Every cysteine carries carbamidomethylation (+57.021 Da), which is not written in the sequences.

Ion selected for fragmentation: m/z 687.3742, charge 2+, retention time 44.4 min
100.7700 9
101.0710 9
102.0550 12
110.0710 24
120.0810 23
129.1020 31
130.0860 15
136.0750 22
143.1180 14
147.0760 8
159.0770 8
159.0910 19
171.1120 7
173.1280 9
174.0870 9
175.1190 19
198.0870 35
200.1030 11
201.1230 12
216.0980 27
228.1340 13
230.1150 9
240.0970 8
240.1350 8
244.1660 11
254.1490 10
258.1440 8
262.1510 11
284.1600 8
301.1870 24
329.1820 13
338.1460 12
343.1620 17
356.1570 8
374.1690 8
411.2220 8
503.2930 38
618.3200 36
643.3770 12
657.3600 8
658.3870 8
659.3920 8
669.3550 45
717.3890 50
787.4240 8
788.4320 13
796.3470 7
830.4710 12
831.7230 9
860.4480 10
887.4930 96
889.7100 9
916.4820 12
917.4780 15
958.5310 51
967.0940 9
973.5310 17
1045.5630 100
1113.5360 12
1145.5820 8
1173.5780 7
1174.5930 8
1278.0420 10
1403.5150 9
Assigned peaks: 175.1190 [y1 +R], 262.1510 [y2 +S], 503.2930 [y5 +AGL], 618.3200 [y6 +D], 717.3890 [y7 +V], 830.4710 [y8 +I], 887.4930 [y9 +G], 958.5310 [y10 +A], 1045.5630 [y11 +S], 159.0770 [b2 +AS], 216.0980 [b3 +G], 329.1820 [b4 +L], 657.3600 [b8], 198.0870 [b3-H2O], 301.1870 [a4], 143.1180 [internal-GL-CO], 171.1120 [internal-GL], 173.1280 [internal-LS-CO], 201.1230 [internal-LS], 240.1350 [internal-SGL-H2O], 258.1440 [internal-SGL], 343.1620 [internal-VDAG]
Candidate sequences:
  ASGLSAGIVDAGLSR	0.99
Molecular formula: C57H100N18O21 | Error: +2.0 ppm | Backbone bonds with an ion: 11 of 14 | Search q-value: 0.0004 | Organism: Mycobacterium tuberculosis | Neutral mass: 1372.734 Da | Order taken from the database: A1-S2, A11-L13

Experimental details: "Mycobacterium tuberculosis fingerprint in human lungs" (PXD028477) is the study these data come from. Species listed for the study: Homo sapiens and Mycobacterium tuberculosis H37Rv. Sample conditions: material: exhaled breath condensate; extract: total protein, trypsin digest. Digestion was done with trypsin. The mass spectrometer was Q Exactive HF-X.